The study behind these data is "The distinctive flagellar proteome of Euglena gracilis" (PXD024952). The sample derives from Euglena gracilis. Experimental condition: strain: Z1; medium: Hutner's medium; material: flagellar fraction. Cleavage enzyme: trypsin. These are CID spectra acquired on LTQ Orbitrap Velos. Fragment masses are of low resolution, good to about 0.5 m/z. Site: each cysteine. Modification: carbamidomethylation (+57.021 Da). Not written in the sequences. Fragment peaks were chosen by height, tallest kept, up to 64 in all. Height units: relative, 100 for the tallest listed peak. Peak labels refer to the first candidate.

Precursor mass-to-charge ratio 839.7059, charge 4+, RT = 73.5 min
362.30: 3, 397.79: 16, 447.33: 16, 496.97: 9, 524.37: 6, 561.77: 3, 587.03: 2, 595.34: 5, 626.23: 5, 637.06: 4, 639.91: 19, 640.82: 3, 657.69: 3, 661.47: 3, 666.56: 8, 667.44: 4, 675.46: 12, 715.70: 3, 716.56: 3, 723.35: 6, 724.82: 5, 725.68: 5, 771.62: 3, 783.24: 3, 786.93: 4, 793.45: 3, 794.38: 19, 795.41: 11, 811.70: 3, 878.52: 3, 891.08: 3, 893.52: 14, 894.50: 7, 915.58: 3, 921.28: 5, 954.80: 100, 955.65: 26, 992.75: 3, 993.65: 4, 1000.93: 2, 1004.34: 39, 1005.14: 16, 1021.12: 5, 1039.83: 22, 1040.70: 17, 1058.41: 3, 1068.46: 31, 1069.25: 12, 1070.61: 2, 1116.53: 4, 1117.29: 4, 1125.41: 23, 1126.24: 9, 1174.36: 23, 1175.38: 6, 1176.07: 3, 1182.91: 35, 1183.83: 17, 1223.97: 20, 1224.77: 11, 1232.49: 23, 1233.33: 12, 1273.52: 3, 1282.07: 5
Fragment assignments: 954.80: y16++, 1004.34: y17++, 1039.83: y18++, 1068.46: y19++, 1125.41: y20++, 1182.91: y21++, 1232.49: y22++, 524.37: b5, 595.34: b6, 723.35: b7, 362.30: b7++, 794.38: b8, 397.79: b8++, 893.52: b9, 447.33: b9++, 496.97: b10++, 639.91: b13++, 675.46: b14++, 724.82: b15++, 795.41: b8 isotope, 894.50: b9 isotope
Potential peptides:
* HSADLAQAVVDNGAVPLLVLCVQEPELTLKR, probability 0.90
Molecular formula: C147H247N41O46S
Precursor error: -0.7 ppm
From protein: Hypothetical central apparatus protein (E9NSF2)
Protein positions: 154-184
Measured neutral mass: 3354.794 Da
Stretches of unproven order: H1-L5, P16-R31